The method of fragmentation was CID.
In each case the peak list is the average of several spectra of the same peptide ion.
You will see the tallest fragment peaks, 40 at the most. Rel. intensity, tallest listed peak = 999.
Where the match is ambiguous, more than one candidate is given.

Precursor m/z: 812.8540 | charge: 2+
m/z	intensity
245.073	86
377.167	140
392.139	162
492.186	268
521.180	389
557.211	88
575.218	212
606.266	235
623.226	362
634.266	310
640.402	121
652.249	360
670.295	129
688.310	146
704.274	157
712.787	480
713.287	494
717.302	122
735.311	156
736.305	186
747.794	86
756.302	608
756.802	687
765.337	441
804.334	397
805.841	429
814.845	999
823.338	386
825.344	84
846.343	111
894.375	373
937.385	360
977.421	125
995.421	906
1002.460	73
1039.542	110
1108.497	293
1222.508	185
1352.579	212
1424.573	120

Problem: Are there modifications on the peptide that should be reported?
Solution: Yes. Modification(s): deamidation on N3.

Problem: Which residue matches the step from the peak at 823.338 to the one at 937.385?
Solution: A difference of 114.047 is observed; it matches asparagine (N), residue mass 114.043.

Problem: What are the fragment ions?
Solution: 756.802 (y14^2 13C), 756.302 (y14^2), 713.287 (y13^2 13C), 712.787 (y13^2), 804.334 (p-NH3^2), 823.338 (y7), 623.226 (y5), 937.385 (y8), 492.186 (y4), 575.218 (b6), 736.305 (y6), 1222.508 (y11), 704.274 (y13-NH3^2), 688.310 (b7), 377.167 (y3), 670.295 (b7-H2O), 1424.573 (y13), 557.211 (b6-H2O), 747.794 (y14-NH3^2), 1002.460 (b10)

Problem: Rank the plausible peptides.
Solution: LSN(+0.98)SGDLNSLMDDDK (near certain, 99%)

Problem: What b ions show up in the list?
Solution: b6, b7 and b10.

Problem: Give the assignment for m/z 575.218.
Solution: m/z 575.218 is assigned as b6, that is, the first 6 residues (LSNSGD), charge 1+.

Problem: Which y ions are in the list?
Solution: y3, y4, y5, y6, y7, y8, y11, y13 and y14.